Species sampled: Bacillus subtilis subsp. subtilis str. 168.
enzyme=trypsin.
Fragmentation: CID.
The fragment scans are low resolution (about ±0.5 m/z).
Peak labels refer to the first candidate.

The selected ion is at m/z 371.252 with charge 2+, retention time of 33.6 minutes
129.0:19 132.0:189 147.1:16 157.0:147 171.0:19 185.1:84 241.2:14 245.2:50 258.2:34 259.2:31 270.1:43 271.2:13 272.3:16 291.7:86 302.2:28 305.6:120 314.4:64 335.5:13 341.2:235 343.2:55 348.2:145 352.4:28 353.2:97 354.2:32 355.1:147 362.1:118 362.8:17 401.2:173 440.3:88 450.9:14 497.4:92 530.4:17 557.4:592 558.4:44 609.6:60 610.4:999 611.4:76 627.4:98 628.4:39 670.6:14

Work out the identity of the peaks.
{"132.0": "y1 +L", "245.2": "y2 +L", "302.2": "y3 +G", "401.2": "y4 +V", "557.4": "y5 +R", "185.1": "b2 +AI", "341.2": "b3 +R", "440.3": "b4 +V", "497.4": "b5 +G", "610.4": "b6 +L", "157.0": "a2", "362.1": "p-18^2", "558.4": "y5 M+1", "611.4": "b6 M+1"}

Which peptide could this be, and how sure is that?
AIRVGLL
Confidence: 99%

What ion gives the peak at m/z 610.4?
What appears at m/z 610.4 is b6, namely the first 6 residues (AIRVGL), charge 1+.

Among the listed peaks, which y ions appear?
y1, y2, y3, y4 and y5.